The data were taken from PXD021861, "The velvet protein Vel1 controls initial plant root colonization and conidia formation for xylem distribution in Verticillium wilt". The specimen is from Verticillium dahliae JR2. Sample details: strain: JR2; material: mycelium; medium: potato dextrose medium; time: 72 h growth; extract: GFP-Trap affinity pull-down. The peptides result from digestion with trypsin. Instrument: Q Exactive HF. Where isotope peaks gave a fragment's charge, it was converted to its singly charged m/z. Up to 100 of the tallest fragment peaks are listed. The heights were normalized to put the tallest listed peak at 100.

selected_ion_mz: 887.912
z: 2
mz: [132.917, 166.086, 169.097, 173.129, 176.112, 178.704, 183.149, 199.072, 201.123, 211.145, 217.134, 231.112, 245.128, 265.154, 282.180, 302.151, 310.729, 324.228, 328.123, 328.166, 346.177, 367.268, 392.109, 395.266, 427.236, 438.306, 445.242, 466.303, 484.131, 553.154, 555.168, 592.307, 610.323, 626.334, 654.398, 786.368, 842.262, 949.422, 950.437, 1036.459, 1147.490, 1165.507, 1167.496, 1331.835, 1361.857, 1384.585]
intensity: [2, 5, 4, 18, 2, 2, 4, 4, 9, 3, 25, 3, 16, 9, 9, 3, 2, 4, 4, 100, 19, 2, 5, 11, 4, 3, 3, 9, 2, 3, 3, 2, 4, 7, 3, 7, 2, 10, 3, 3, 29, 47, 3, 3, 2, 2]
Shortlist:
1. APILAC(cam)C(cam)YSEPFTVF (prob. 0.99)
Calculated monoisotopic mass: 1773.8106 Da | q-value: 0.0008 | Neutral mass: 1773.809 Da | Specificity: one end was not made by the enzyme | Order not shown by the fragments: A1-P2, P11-T13
Fragment matches: 166.09 [y1+]; 169.10 [b2+]; 265.15 [y2+]; 282.18 [b3+]; 324.23 [PIL internal]; 328.17 [PFT-H2O internal]; 346.18 [PFT internal]; 367.27 [a4+]; 392.11 [AC(cam)C(cam) internal]; 395.27 [b4+]; 438.31 [a5+]; 445.24 [PFTV internal]; 466.30 [b5+]; 484.13 [C(cam)C(cam)Y internal]; 555.17 [AC(cam)C(cam)Y internal]; 610.32 [y5+]; 626.33 [b6+]; 786.37 [b7+]; 949.42 [b8+]; 1036.46 [b9+]; 1147.49 [b10-H2O+]; 1165.51 [b10+]